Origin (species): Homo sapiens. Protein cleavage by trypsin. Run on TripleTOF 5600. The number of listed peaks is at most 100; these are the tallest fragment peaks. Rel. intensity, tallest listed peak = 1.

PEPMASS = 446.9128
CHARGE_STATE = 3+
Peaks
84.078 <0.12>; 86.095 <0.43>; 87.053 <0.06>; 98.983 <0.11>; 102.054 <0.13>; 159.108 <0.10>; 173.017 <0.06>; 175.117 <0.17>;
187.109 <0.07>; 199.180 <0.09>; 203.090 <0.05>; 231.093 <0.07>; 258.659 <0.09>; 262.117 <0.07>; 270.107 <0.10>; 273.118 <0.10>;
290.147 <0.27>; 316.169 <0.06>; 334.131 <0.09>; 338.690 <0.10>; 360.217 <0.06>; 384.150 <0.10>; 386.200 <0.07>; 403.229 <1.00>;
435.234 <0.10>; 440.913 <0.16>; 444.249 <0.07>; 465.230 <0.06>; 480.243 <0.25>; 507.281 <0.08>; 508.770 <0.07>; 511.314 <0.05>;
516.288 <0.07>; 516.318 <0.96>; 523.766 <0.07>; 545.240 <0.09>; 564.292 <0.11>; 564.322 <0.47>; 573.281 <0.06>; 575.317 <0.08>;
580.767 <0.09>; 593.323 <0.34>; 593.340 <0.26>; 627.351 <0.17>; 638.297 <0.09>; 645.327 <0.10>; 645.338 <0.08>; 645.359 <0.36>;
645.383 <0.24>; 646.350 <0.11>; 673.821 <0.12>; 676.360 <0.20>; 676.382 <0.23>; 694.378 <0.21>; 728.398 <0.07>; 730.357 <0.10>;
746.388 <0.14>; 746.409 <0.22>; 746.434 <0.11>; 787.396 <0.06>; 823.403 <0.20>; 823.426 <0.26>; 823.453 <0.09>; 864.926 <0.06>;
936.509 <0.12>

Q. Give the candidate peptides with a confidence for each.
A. KTSYLTELIDR - 0.99

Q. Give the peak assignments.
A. y3 (403.229); y4 (516.318); imm L/I (86.095); y5 (645.359); b5 (593.323); y2 (290.147); b7 (823.426); b4 (480.243); y6 (746.409); b6 (694.378); b6-H2O (676.360); y5-H2O (627.351); y1 (175.117); parent-H2O^3+ (440.913); imm E (102.054); b8 (936.509); y2-NH3 (273.118); b6-H2O^2+ (338.690); y4^2+ (258.659); b5-H2O (575.317); b9-H2O^2+ (516.288); y3-NH3 (386.200); y6-H2O (728.398)